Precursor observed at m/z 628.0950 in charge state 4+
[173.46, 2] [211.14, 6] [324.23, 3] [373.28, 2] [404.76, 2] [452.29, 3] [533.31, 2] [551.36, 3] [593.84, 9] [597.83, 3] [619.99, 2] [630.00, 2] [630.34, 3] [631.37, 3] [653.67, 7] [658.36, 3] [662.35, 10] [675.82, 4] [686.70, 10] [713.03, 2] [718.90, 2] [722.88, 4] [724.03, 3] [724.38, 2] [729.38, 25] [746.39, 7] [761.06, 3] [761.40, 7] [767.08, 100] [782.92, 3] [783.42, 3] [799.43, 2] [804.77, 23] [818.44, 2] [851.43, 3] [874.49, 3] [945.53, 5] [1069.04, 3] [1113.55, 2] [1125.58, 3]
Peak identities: [(373.28, "y3"), (631.37, "y5"), (746.39, "y6"), (874.49, "y7"), (945.53, "y8"), (593.84, "y10²⁺"), (658.36, "y11²⁺"), (722.88, "y12²⁺"), (851.43, "y14²⁺"), (619.99, "y15³⁺"), (653.67, "y16³⁺"), (686.70, "y17³⁺"), (729.38, "y18³⁺"), (767.08, "y19³⁺"), (804.77, "y20³⁺"), (211.14, "b2"), (324.23, "b3"), (452.29, "b4"), (551.36, "b5"), (404.76, "b7²⁺"), (533.31, "b9²⁺"), (597.83, "b10²⁺"), (662.35, "b11²⁺"), (718.90, "b12²⁺"), (782.92, "b13²⁺"), (818.44, "b14²⁺"), (1069.04, "b18²⁺"), (713.03, "b18³⁺"), (1125.58, "b19²⁺"), (783.42, "b13²⁺+i")]
Best hit: PLLQVTRQEEELQAKDEELLK
Chance of being right: 90%
Modifications: none | Elemental formula: C109H185N29O38 | Monoisotopic mass: 2508.3435 Da | Error: +2.9 ppm | Explained intensity: 90% | Cleavages seen: 17 of 20 | Measured neutral mass: 2508.351 Da

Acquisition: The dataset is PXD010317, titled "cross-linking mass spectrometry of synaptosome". The sample analysed here came from Mus musculus. Protease used: trypsin. Which instrument and fragmentation? LTQ Orbitrap Elite and CID.